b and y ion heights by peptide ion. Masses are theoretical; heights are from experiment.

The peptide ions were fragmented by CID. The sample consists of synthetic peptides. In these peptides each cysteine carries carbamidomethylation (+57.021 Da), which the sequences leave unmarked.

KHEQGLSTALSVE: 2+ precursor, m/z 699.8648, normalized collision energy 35
247.13;6% y2
266.16;1% b2
334.16;6% y3
395.20;3% b3
447.24;6% y4
476.75;6% b9^2
518.28;1% y5
523.26;4% b4
533.29;15% b10^2
576.80;41% b11^2
580.28;3% b5
619.33;4% y6
626.34;100% b12^2
635.82;3% y12^2
693.37;7% b6
780.40;6% b7
876.47;3% y9
881.45;6% b8
952.48;13% b9
1004.53;3% y10
1065.57;35% b10
1133.57;3% y11
1152.60;11% b11
1251.67;1% b12

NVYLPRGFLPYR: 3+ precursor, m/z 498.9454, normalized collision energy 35
214.12;6% b2
377.18;1% b3
559.83;5% y9^2
641.36;100% y10^2
695.39;3% y5

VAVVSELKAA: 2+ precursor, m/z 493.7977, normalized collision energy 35
161.09;19% y2
171.11;20% b2
270.18;40% b3
289.19;15% y3
359.21;2% y7^2
369.25;33% b4
402.27;21% y4
408.74;23% y8^2
413.76;35% b8^2
444.26;6% y9^2
449.27;81% b9^2
456.28;17% b5
531.31;21% y5
585.32;13% b6
618.35;100% y6
698.41;37% b7
717.41;71% y7
816.48;52% y8
826.50;80% b8
887.52;5% y9
897.54;23% b9

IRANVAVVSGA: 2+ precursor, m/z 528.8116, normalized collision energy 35
234.11;36% y3
270.19;2% b2
333.18;39% y4
362.73;8% b7^2
412.26;32% b8^2
432.25;10% y5
455.27;2% b4
455.78;68% b9^2
484.29;15% b10^2
503.28;8% y6
554.34;11% b5
602.35;1% y7
625.38;14% b6
724.45;90% b7
787.43;2% y9
823.51;100% b8
910.55;13% b9

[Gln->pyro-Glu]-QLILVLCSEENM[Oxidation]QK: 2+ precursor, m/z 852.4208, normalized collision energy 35
275.17;3% y2
338.21;21% b3
422.21;13% y3
451.29;58% b4
521.20;2% y8^2
536.25;20% y4
550.36;100% b5
577.74;5% y9^2
627.28;4% y10^2
663.44;50% b6
665.29;22% y5
683.82;33% y11^2
740.36;12% y12^2
794.33;15% y6
796.90;4% y13^2
823.47;18% b7
881.37;44% y7
910.51;2% b8
1039.55;2% b9
1041.40;74% y8
1154.48;88% y9
1168.59;6% b10
1253.55;17% y10
1282.63;2% b11
1429.67;7% b12
1557.73;3% b13

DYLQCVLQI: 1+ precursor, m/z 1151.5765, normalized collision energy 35
392.18;2% b3
520.24;1% b4
632.34;7% y5
680.27;11% b5
760.40;9% y6
779.34;53% b6
873.49;7% y7
892.42;95% b7
1020.48;100% b8

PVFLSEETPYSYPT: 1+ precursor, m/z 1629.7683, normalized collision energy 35
544.31;1% b5
673.36;2% b6
727.33;9% y6
802.40;9% b7
828.38;4% y7
903.45;35% b8
957.42;4% y8
1000.50;2% b9
1163.56;17% b10
1173.49;2% y10
1250.59;25% b11
1413.66;100% b12
1510.71;6% b13

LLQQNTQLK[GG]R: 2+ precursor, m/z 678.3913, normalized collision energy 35
227.18;12% b2
355.23;23% b3
380.23;3% y5^2
417.26;71% y2
437.25;13% y6^2
483.29;15% b4
501.28;4% y7^2
530.34;77% y3
565.31;81% y8^2
591.34;2% b9^2
597.34;18% b5
621.85;76% y9^2
658.40;51% y4
698.38;7% b6
759.45;74% y5
826.44;11% b7
873.49;100% y6
939.53;13% b8
1001.55;100% y7
1129.61;27% y8
1181.66;39% b9

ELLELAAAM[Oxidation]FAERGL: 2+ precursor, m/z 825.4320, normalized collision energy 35
345.22;11% y3
356.22;3% b3
455.73;2% y8^2
474.27;19% y4
485.26;4% b4
545.30;6% y5
598.34;5% b5
669.38;10% b6
692.37;10% y6
704.37;3% y13^2
731.37;100% b13^2
740.42;13% b7
759.88;81% b14^2
760.91;13% y14^2
811.46;12% b8
839.41;11% y7
910.45;16% y8
958.49;12% b9
981.48;18% y9
1052.52;12% y10
1105.56;7% b10
1165.60;4% y11
1176.60;19% b11
1294.65;2% y12
1305.64;11% b12
1518.76;1% b14

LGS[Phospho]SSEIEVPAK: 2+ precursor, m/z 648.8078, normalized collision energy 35
218.15;3% y2
315.20;100% y3
328.70;1% y6^2
338.11;6% b3
414.27;56% y4
425.14;1% b4
512.18;1% b5
543.31;72% y5
563.76;2% y10^2
592.27;2% y11^2
641.22;1% b6
656.40;44% y6
754.30;4% b7
785.44;46% y7
872.47;15% y8
883.34;10% b8
959.50;9% y9
982.41;25% b9
1126.50;3% y10
1150.50;2% b11
1183.52;4% y11

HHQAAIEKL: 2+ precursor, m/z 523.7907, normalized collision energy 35
260.20;18% y2
275.13;36% b2
329.67;2% b6^2
389.24;11% y3
394.20;9% b7^2
403.18;4% b3
455.26;100% y8^2
458.24;30% b8^2
474.22;5% b4
502.32;8% y4
545.26;13% b5
573.36;4% y5
644.40;12% y6
658.34;48% b6
772.46;34% y7
787.38;85% b7
909.52;10% y8
915.48;2% b8